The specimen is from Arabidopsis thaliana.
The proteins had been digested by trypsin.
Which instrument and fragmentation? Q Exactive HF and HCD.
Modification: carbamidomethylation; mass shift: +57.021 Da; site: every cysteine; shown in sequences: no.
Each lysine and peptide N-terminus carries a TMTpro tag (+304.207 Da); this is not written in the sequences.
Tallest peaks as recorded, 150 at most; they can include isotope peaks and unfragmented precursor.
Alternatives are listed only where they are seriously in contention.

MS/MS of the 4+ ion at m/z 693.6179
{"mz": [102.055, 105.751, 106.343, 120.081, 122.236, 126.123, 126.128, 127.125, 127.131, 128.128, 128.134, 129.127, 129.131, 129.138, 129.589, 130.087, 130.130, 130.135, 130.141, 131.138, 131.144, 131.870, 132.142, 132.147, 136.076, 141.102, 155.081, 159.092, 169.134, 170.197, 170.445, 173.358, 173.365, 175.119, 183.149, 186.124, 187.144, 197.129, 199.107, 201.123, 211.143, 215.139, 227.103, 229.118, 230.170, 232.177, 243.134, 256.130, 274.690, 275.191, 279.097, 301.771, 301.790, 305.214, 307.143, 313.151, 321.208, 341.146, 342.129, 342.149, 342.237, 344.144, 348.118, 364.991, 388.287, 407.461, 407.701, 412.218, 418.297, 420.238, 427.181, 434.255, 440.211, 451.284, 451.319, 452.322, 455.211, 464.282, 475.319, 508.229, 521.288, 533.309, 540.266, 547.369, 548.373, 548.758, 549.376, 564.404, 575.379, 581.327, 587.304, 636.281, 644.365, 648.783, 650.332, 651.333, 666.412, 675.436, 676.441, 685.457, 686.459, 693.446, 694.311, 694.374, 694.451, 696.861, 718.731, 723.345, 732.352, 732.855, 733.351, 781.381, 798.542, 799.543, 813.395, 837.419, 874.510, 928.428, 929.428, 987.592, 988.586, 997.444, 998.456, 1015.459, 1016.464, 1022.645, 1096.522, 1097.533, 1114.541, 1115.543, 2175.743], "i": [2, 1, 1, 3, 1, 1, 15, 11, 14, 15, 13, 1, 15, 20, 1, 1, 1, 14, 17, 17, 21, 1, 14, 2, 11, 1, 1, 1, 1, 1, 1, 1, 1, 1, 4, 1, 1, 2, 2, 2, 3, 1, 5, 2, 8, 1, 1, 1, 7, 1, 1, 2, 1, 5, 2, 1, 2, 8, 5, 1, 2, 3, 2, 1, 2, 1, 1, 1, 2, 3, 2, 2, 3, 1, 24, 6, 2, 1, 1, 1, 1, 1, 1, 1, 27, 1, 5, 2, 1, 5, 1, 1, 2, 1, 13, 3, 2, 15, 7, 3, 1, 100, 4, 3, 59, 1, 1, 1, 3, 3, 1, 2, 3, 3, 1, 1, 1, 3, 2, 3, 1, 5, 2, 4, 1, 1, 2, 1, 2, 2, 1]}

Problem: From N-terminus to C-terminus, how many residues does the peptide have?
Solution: It contains 19 residues.

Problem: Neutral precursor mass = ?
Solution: Mass (neutral) 2770.442 Da, computed as (m/z − 1.00728) × 4.

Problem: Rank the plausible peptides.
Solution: DTEYDSVLDDLTLPENVPK
Probability correct: 0.99
Other possibilities: -

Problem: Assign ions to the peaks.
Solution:
451.319 y1
548.373 y2
274.690 y2(2+)
987.592 y6
420.238 b1
521.288 b2
650.332 b3
813.395 b4
928.428 b5
1015.459 b6
1114.541 b7
997.444 b6-H2O
1096.522 b7-H2O
169.134 int VP-CO
183.149 int LP-CO
187.144 int LT-CO
197.129 int VP
199.107 int PE-CO
201.123 int LD-CO
211.143 int LP
215.139 int LT
227.103 int PE
229.118 int LD
279.097 int YD
341.146 int PEN
344.144 int LDD
440.211 int PENV
102.055 imm E
136.076 imm Y
305.214 intact tag
126.123 tag reporter
126.128 tag reporter
127.125 tag reporter
127.131 tag reporter
128.128 tag reporter
128.134 tag reporter
129.127 tag reporter
129.131 tag reporter
129.138 tag reporter
130.130 tag reporter
130.135 tag reporter
130.141 tag reporter
131.138 tag reporter
131.144 tag reporter
132.142 tag reporter
132.147 tag reporter
275.191 y2(2+)+i
342.149 int PEN+i
452.322 y1+i
549.376 y2+i
651.333 b3+i
929.428 b5+i
998.456 b6-H2O+i
1016.464 b6+i
1097.533 b7-H2O+i
1115.543 b7+i

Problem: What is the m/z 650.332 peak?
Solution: The peak at m/z 650.332 comes from b3, that is, the first 3 residues (DTE), charge 1+.

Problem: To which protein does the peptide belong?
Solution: Gamma carbonic anhydrase 3, mitochondrial (GAMMACA3, Q94AU7), residues 238 to 256.

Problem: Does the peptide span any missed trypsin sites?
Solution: None present.